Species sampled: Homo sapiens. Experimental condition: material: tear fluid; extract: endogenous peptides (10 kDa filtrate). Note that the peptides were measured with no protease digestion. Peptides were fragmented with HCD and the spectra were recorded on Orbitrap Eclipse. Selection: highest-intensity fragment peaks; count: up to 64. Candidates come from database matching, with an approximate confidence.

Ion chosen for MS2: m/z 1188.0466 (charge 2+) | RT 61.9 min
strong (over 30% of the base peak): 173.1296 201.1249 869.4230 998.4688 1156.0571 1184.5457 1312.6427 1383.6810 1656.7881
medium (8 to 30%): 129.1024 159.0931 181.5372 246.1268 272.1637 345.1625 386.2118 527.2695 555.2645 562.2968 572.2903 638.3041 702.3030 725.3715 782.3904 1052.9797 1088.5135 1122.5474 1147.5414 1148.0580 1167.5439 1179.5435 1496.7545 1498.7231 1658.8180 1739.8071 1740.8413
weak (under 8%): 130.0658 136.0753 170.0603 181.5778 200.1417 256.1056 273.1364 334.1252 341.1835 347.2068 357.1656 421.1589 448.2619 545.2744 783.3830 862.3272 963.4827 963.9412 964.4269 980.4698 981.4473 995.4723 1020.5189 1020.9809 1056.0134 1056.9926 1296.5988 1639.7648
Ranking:
1. SLANWM[Oxidation]C[Carbamidomethyl]LAKWESGYNTRAT - 99%
Chemical formula: C103H155N29O32S2
Calculated monoisotopic mass: 2374.0834 Da
Precursor mass error: -2.0 ppm
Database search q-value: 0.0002
Observed mass: 2374.079 Da
Residues whose order the peaks leave open: S1-L2, R18-T20
Ion assignments:
y3 +RAT	347.2068
y4 +T	448.2619
y5 +N	562.2968
y6 +Y	725.3715
y7 +G	782.3904
y8 +S	869.4230
y9 +E	998.4688
y10 +W	1184.5457
y11 +K	1312.6427
y12 +A	1383.6810
y13 +L	1496.7545
y14 +C[Carbamidomethyl]	1656.7881
y16 2+ +WM[Oxidation]	995.4723
b2 +SL	201.1249
b3 +A	272.1637
b4 +N	386.2118
b5 +W	572.2903
b16 2+	964.4269
y5-NH3	545.2744
y9-H2O	980.4698
y9-NH3	981.4473
y14-NH3	1639.7648
b5-NH3	555.2645
b6-NH3	702.3030
b7-NH3	862.3272
a2	173.1296
prec-CH4SO 2+	1156.0571
prec-NH3 2+	1179.5435
internal-AK	200.1417
internal-WM[Oxidation]	334.1252
internal-C[Carbamidomethyl]LA	345.1625
internal-M[Oxidation]C[Carbamidomethyl]L	421.1589
immonium Y	136.0753
immonium W	159.0931